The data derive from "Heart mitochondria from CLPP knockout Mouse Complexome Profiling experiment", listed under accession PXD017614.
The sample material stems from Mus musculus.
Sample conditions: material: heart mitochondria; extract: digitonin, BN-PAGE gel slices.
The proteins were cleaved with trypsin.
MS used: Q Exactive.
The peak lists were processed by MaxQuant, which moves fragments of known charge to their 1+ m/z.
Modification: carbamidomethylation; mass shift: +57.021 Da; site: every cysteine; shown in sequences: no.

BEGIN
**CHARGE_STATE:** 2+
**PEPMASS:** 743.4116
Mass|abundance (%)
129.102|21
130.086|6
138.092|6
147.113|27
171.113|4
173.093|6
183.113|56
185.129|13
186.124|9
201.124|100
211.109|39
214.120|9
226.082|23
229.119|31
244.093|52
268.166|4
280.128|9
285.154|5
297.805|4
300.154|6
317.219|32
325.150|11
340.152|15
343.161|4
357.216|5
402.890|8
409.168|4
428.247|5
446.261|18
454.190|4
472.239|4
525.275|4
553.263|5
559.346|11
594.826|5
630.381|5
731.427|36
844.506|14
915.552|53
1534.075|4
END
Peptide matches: {"EVENVAITALEGLK": 0.99}
Modified residues: none
Calculated monoisotopic mass: 1484.8086 Da
Bond coverage: 9 of 13
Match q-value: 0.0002
Neutral mass: 1484.809 Da
Peak annotations:
- y1-H2O, 129.102
- y1-NH3, 130.086
- y1, 147.113
- int(VA), 171.113
- int(TA), 173.093
- int(AI), 185.129
- int(NV-CO), 186.124
- a2, 201.124
- b2-H2O, 211.109
- int(NV), 214.120
- int(EN-H2O), 226.082
- b2, 229.119
- int(EN), 244.093
- int(NVA), 285.154
- int(LEG), 300.154
- y3, 317.219
- int(VEN-H2O), 325.150
- b3-H2O, 340.152
- int(VEN), 343.161
- y7-H2O^2+, 357.216
- y4-H2O, 428.247
- y4, 446.261
- b4-H2O, 454.190
- b5-H2O, 553.263
- y5, 559.346
- y6, 630.381
- y7, 731.427
- y8, 844.506
- y9, 915.552